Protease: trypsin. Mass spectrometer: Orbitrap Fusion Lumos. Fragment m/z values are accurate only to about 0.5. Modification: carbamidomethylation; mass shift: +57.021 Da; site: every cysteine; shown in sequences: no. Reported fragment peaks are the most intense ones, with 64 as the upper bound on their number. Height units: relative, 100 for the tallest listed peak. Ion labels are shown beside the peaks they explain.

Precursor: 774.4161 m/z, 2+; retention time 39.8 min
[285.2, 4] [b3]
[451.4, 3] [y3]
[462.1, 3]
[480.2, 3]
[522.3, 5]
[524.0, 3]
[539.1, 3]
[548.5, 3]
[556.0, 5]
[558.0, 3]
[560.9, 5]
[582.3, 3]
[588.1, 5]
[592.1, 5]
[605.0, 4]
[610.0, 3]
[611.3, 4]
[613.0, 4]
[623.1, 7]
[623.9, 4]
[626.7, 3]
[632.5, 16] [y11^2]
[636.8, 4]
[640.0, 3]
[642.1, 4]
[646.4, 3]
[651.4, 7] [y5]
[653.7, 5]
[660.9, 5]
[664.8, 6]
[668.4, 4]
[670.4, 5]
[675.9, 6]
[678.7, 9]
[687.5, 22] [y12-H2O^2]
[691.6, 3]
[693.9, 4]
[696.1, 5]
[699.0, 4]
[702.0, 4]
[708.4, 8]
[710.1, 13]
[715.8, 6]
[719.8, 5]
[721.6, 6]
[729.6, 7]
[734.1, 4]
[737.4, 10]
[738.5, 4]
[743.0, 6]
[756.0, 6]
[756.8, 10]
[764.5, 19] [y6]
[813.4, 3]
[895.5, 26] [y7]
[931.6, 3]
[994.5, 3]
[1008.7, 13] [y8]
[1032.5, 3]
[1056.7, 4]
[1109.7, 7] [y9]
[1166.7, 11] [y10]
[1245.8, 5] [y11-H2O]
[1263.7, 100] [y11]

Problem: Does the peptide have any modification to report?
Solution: No, nothing to report.

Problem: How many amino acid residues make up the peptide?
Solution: Number of residues: 14.

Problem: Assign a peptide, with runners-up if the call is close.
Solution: GVQPGTLMLEAIYR (almost certain, 99%)

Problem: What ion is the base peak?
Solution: What appears at m/z 1263.7 is y11, namely the last 11 residues (PGTLMLEAIYR), charge 1+.

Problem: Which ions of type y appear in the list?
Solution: y3, y5, y6, y7, y8, y9, y10 and y11.